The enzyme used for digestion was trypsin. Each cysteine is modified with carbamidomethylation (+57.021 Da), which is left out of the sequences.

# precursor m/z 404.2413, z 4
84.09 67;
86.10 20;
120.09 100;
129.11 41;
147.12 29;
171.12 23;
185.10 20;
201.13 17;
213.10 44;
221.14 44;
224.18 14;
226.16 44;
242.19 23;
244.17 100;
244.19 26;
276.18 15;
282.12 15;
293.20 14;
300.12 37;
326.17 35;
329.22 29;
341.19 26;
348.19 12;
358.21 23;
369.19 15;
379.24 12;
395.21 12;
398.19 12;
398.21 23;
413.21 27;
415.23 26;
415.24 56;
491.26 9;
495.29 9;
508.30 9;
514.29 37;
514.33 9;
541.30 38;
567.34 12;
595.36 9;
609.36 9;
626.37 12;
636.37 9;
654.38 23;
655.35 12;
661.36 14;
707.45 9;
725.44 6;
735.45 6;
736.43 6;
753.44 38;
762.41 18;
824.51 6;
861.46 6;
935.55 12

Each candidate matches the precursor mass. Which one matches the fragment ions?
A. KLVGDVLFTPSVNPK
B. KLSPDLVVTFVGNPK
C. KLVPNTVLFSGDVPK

Option B.

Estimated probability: 99%
Interpreted peaks: 224.18: b2-H2O, 242.19: b2, 244.17: y2, 300.12: internal SPD, 326.17: internal PDL, 329.22: b3, 341.19: y3-NH3, 348.19: internal VTF, 358.21: y3, 398.21: y4-NH3, 415.23: y4, 514.29: y5, 541.30: b5, 636.37: b6-H2O, 654.38: b6, 661.36: y6, 725.44: a7, 735.45: b7-H2O, 736.43: b7-NH3, 753.44: b7, 762.41: y7, 861.46: y8, 935.55: b9-H2O